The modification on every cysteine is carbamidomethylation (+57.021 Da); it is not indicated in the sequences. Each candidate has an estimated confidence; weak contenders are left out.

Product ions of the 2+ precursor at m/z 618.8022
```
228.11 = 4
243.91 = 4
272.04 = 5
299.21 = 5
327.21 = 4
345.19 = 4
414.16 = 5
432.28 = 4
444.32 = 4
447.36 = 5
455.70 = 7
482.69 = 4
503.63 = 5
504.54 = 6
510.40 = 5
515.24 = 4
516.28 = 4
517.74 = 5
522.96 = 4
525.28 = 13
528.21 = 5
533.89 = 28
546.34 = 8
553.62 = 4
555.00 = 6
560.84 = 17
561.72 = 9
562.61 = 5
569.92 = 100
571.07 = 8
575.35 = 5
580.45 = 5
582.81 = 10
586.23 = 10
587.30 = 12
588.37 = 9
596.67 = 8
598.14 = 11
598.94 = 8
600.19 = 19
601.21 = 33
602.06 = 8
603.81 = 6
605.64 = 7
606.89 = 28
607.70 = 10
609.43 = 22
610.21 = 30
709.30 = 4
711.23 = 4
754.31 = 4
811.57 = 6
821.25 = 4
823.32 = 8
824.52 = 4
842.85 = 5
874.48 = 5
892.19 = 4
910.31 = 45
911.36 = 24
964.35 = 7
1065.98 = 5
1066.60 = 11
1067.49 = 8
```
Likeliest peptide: AVGVSNYNEQR
Estimated probability: 0.99
Close rivals: none
PTMs: none
Monoisotopic mass: 1235.5895 Da
Share of listed intensity explained: 23%
Source protein: NADP-dependent oxidoreductase domain-containing protein (KP509_06G005400, A0A8T2UI69)
Taxon: Ceratopteris richardii
Residues the ladder does not order: A1-V2, E9-R11
Peaks accounted for: 432.28 is y3, 546.34 is y4, 709.30 is y5, 823.32 is y6, 910.31 is y7, 1066.60 is y9, 533.89 is y9++, 228.11 is b3, 327.21 is b4, 510.40 is b6-H2O, 299.21 is a4, 911.36 is y7 M+1, 1067.49 is y9 M+1

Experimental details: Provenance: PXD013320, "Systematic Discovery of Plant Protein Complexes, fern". The sample analysed here came from Ceratopteris richardii. Sample conditions: run type: fraction series; material: frond extract; extract: native extract, size exclusion chromatography. Protein digestion was performed with trypsin. The instrument used was Orbitrap Fusion. Fragments were measured at unit resolution, so match them within 0.5 m/z.